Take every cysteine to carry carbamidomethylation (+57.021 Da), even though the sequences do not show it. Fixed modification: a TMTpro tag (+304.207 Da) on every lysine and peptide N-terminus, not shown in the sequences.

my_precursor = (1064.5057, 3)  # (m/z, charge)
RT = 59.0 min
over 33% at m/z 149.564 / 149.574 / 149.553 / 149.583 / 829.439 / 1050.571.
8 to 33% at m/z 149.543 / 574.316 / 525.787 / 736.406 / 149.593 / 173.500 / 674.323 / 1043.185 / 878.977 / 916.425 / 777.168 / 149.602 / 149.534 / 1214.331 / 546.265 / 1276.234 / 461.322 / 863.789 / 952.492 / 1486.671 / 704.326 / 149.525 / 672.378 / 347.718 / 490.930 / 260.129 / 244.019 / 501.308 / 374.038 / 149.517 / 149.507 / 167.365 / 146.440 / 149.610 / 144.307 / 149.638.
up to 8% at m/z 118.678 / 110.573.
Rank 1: RPQYSNPPVQGEVM[Oxidation]EGADNQGAGEQGR [90%]
Elemental formula: C125[13C]7H208N40[15N]2O48S | Calculated mass: 3190.5022 Da | Share of listed intensity explained: 32% | Bonds covered: 11 of 26 | Stretches of unproven order: P2-N6, P8-V9, G11-E12, E15-D18, N19-Q20, G21-A22, G23-R27
Fragment assignments: 546.265 = y5; 674.323 = y7; 916.425 = y9; 461.322 = b1; 1050.571 = b6; 525.787 = b6^2+; 574.316 = b7^2+; 672.378 = b9^2+; 736.406 = b10^2+; 829.439 = b12^2+; 878.977 = b13^2+; 952.492 = b14^2+; 1043.185 = precursor-CH4SO^3+

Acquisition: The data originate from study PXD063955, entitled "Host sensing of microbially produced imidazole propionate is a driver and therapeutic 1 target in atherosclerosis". Organism of origin: Mus musculus. The peptides result from digestion with trypsin. Instrument: Orbitrap Fusion; fragmentation: HCD.